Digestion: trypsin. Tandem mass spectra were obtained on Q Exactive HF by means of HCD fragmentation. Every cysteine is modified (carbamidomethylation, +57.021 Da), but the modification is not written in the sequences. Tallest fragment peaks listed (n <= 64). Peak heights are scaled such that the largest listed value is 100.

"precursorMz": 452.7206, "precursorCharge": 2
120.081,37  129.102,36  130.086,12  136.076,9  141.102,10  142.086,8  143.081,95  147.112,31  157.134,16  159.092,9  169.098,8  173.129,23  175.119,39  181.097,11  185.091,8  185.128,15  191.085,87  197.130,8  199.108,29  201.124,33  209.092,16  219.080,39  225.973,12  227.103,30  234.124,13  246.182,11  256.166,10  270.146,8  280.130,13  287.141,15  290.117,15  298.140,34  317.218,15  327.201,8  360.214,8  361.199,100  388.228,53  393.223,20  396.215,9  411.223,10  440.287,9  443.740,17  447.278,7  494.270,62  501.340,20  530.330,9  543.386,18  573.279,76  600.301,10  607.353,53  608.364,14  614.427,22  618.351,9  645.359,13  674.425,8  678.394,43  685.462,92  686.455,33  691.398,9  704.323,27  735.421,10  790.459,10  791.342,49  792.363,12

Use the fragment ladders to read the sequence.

Since the precursor at m/z 452.7206 has charge 2+, its neutral mass is 903.427 Da.

y-ion series, C-terminus onward, starting at 19.018 (water plus a proton):
y1 175.119: +156.101 = R
y2 361.199: +186.080 = W
y4 573.279: +212.080 = possibly D + P (order not shown)
y5 704.323: +131.044 = M
y6 791.342: +87.019 = S
The gap from the last y ion to the whole peptide (MH+) is 113.09, which corresponds to L/I

Putting the steps together: LSM[gap 212.080]WR. This is not a full sequence. L is written for L/I.

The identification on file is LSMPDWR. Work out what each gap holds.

The gap of 212.080 is PD, calculated 212.080.
The whole peptide comes to 903.427 Da, against 903.427 measured.

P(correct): 95%
Matched peaks:
  175.119 y1
  361.199 y2
  573.279 y4
  287.141 y4²⁺
  704.323 y5
  791.342 y6
  201.124 b2
  173.129 a2
  159.092 W immonium